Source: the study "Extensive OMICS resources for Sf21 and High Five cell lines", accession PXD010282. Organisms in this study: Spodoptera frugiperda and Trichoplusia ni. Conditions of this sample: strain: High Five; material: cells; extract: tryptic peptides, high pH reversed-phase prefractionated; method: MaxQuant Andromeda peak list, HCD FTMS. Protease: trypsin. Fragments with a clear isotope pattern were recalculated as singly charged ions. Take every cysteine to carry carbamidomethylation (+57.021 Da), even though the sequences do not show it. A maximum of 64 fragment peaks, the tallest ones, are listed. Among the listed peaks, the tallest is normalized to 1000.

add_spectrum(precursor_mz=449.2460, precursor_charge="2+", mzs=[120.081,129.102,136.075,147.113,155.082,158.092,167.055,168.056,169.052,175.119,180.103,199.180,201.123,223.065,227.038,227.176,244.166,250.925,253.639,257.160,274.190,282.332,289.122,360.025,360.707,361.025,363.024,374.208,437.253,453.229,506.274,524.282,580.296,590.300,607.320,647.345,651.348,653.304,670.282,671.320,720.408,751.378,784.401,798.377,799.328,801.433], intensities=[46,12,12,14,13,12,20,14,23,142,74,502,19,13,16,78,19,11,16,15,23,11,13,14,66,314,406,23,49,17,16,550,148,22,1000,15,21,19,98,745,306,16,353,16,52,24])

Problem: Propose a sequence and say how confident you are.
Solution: {"IIM[+15.9949]SYVR": "99%"}

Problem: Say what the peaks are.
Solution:
136.075  imm Y
158.092  y_1-NH3
175.119  y_1
199.180  a_2
227.176  b_2
253.639  y_4-H2O++
257.160  y_2-NH3
274.190  y_2
374.208  b_3
437.253  y_3
506.274  y_4-H2O
524.282  y_4
607.320  y_5-CH4SO
653.304  y_5-H2O
671.320  y_5
720.408  y_6-CH4SO
784.401  y_6

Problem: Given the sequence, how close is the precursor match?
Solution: The calculated value is m/z 449.2468, and the resulting error is -1.7 ppm.

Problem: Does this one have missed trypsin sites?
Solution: Missed cleavages: none.

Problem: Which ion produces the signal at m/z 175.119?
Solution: m/z 175.119 represents y_1, namely the last residue (R), charge 1+.